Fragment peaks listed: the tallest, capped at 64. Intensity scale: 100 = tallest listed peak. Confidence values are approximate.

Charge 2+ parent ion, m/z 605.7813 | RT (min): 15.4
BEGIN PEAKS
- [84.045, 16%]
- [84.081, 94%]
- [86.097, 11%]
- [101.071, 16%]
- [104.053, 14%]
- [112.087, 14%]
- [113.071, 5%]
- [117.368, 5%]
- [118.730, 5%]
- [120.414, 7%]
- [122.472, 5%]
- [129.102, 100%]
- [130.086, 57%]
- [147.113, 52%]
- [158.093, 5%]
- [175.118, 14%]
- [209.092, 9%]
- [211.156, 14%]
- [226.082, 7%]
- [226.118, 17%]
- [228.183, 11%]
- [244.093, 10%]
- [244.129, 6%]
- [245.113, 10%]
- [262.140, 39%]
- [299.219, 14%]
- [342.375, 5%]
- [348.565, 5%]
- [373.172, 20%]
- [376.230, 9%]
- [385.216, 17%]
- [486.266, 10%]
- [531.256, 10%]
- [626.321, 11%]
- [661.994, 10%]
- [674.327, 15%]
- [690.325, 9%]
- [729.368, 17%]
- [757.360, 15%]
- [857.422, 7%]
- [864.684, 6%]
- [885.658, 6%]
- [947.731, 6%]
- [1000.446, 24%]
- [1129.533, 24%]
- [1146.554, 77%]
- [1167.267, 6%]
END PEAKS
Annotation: 147.113 y1, 262.140 y2, 385.216 b3, 486.266 b4, 690.325 b6, 129.102 y1-H2O, 130.086 y1-NH3, 244.129 y2-H2O, 245.113 y2-NH3, 373.172 y3-NH3, 626.321 b6-CH4SO, 1000.446 b9-CH4SO, 228.183 a2, 84.045 immonium E-H2O, 84.081 immonium K-NH3, 101.071 immonium Q, 104.053 immonium M, 112.087 immonium R-NH3
Suggested sequence: RVETM(ox)GMQDK - 55%; else RVETMGM(ox)QDK - 45%
The site of the modification is ambiguous.
Organism: Priestia megaterium

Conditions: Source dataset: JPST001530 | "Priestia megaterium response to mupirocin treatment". The biological material was derived from Priestia megaterium NBRC 15308 = ATCC 14581. Recorded for this sample: strain: NBRC 15308 (ATCC 14581). Proteins were proteolysed with trypsin. The instrument was Q Exactive.